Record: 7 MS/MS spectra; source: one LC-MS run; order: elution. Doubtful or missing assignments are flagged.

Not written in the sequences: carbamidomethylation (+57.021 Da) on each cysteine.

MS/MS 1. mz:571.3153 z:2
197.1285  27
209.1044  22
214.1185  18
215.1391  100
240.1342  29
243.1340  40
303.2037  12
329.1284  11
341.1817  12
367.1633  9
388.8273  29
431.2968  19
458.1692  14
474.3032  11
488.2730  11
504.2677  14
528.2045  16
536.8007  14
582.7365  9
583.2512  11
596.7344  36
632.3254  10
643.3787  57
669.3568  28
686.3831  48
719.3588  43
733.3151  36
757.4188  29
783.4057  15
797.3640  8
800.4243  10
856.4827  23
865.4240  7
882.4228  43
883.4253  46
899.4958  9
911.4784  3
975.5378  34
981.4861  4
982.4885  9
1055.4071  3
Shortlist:
#1 EIVNPDK[+43.0058]GVK [90%]
Monoisotopic mass: 1140.6139 Da; Matched intensity: 29%; Residues whose order the peaks leave open: E1-I2, P5-D6, G8-K10
Peak annotations: a2+ (215.1391) | b2+ (243.1340) | y3+ (303.2037) | y4+ (474.3032) | y6-NH3+ (669.3568) | y6+ (686.3831) | y7-NH3+ (783.4057) | y7+ (800.4243) | y8+ (899.4958)

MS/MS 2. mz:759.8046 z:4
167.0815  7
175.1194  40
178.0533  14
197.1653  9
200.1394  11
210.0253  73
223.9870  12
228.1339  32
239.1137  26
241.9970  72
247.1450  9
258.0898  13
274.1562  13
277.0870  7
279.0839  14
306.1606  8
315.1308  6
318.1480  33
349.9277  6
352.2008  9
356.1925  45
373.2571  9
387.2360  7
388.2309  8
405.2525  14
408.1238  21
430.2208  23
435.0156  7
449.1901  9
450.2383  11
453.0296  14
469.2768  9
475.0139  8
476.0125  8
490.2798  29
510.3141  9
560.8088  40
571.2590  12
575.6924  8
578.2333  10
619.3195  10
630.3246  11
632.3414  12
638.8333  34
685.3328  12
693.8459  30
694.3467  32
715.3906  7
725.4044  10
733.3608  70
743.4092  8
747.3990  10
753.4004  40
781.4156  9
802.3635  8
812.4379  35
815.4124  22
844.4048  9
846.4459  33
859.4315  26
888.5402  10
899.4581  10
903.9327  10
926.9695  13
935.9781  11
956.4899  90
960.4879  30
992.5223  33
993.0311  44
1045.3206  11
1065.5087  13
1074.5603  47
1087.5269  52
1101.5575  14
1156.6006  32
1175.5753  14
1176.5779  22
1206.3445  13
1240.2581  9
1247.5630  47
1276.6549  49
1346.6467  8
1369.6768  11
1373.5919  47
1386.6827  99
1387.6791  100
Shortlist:
#1 VQDNCGCHWDCPCVCMGSSTNHVVR picked at isotope +1 [95%]
Monoisotopic mass: 3034.1819 Da; Matched intensity: 18%; Protein: von Willebrand factor (vwf, A0ABM3CDC4); Location: 1995-2019; Residues whose order the peaks leave open: V1-Q2, D3-C11, P12-V14, T20-N21
Peak annotations: y1+ (175.1194) | a2+ (200.1394) | b2+ (228.1339) | y4-NH3++ (247.1450) | y3+ (373.2571) | y8++ (450.2383) | y4+ (510.3141) | y6+ (725.4044) | y14++ (802.3635) | y7+ (812.4379) | y9+ (956.4899) | y10+ (1087.5269) | y11+ (1247.5630)

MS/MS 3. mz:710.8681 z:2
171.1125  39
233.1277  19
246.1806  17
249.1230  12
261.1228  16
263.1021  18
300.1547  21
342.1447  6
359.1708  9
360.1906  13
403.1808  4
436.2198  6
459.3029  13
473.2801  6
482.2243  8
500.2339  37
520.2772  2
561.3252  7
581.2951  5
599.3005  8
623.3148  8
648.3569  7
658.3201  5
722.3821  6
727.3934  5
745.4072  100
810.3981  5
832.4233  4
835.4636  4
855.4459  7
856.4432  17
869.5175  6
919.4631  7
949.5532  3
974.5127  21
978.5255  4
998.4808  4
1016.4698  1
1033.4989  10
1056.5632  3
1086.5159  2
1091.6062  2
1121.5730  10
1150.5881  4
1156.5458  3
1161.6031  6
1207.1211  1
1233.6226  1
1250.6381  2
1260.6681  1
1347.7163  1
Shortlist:
#1 ASVKNSGSNDGVKR picked at isotope +2 [90%]
Monoisotopic mass: 1417.7274 Da; Matched intensity: 16%; Residues whose order the peaks leave open: G7-D10, G11-R14
Peak annotations: y4+ (459.3029) | b11-H2O++ (500.2339) | y11++ (581.2951) | y8+ (832.4233) | y9+ (919.4631) | y10-NH3+ (1016.4698) | y10+ (1033.4989) | y11+ (1161.6031) | y12+ (1260.6681) | y13+ (1347.7163)

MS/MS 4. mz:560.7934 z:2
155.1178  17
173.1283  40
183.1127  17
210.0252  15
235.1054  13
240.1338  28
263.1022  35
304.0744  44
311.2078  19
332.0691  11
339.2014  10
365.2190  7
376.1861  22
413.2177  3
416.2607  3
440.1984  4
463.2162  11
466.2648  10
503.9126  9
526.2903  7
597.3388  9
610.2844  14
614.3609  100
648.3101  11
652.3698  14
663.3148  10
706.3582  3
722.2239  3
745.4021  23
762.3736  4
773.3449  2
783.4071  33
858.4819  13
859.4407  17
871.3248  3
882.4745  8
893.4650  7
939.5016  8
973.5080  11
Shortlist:
#1 FDLMPTQIR [99%]
Monoisotopic mass: 1119.5747 Da; Matched intensity: 37%; Protein: Complement C5 isoform X1 (c5, A0A1S3PRG9); Location: 765-773; Residues whose order the peaks leave open: P5-T6, Q7-R9
Peak annotations: a2+ (235.1054) | b2+ (263.1022) | b3+ (376.1861) | y3+ (416.2607) | y5-NH3+ (597.3388) | y5+ (614.3609) | y6+ (745.4021) | y7+ (858.4819) | y8+ (973.5080)

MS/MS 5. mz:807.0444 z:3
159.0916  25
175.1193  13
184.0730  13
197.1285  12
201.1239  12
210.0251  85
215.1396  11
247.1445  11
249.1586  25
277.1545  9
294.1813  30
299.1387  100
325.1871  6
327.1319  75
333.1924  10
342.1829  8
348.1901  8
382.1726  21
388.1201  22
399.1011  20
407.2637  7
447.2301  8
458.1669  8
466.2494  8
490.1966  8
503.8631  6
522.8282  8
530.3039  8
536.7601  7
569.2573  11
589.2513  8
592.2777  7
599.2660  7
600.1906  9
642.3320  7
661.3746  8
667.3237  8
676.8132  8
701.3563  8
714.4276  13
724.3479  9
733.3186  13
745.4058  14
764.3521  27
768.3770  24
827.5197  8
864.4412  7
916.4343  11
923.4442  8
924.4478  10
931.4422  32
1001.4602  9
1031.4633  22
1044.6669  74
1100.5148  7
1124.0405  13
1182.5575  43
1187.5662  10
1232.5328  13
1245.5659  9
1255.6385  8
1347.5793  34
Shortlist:
#1 YYYIAAVNIDWDYTSNGPHR picked at isotope +1 [85%]
Monoisotopic mass: 2417.1077 Da; Matched intensity: 32%; Protein: ferroxidase (f5, A0A1S3NXF1); Location: 74-93; Residues whose order the peaks leave open: I4-I9, W11-D12, S15-N16, G17-H19
Peak annotations: immonium W (159.0916) | y1+ (175.1193) | a2+ (299.1387) | b2+ (327.1319) | internal YIA (348.1901) | y4+ (466.2494) | b3+ (490.1966) | y6+ (667.3237) | y7+ (768.3770) | y8+ (931.4422) | y10+ (1232.5328) | y11+ (1347.5793)

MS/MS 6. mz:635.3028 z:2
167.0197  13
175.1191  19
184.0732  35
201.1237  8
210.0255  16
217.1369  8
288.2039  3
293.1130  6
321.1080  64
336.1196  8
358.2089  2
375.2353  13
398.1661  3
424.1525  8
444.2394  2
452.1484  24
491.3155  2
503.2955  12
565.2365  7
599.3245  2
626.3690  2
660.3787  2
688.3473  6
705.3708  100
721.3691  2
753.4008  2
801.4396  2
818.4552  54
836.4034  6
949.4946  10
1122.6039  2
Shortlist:
#1 [+27.9949]-EYMIAMQSLR [90%]
Monoisotopic mass: 1268.5893 Da; Matched intensity: 76%; Residues whose order the peaks leave open: E1-Y2, A5-M6
Peak annotations: y1+ (175.1191) | internal SL (201.1237) | y2+ (288.2039) | a2+ (293.1130) | b2+ (321.1080) | y3-NH3+ (358.2089) | y3+ (375.2353) | a3+ (424.1525) | b3+ (452.1484) | y4+ (503.2955) | b4+ (565.2365) | y6-NH3+ (688.3473) | y6+ (705.3708) | y7+ (818.4552) | y8+ (949.4946)

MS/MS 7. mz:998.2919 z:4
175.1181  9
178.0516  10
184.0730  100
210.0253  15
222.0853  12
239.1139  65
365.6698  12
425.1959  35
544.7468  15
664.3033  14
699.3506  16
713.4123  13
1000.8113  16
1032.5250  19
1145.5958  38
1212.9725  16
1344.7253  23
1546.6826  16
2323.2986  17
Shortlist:
#1 THWPVSENHLLTLEATAYALLALVKAGAFEEAGPIVR picked at isotope +2 [60%]
Peak annotations: y1+ (175.1181) | b2+ (239.1139) | b3+ (425.1959) | b9++ (544.7468) | internal PVSENH (664.3033) | b12-H2O++ (699.3506) | b18++ (1032.5250) | y11+ (1145.5958) | y13+ (1344.7253)

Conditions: The origin of the sample is Salmo salar. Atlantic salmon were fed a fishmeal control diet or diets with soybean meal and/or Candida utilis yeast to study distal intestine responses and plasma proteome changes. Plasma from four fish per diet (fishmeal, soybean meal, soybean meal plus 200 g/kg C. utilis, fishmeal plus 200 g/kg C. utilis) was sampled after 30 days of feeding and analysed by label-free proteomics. Conditions of this sample: material: blood plasma. Enzyme: trypsin. Data were collected on Q Exactive.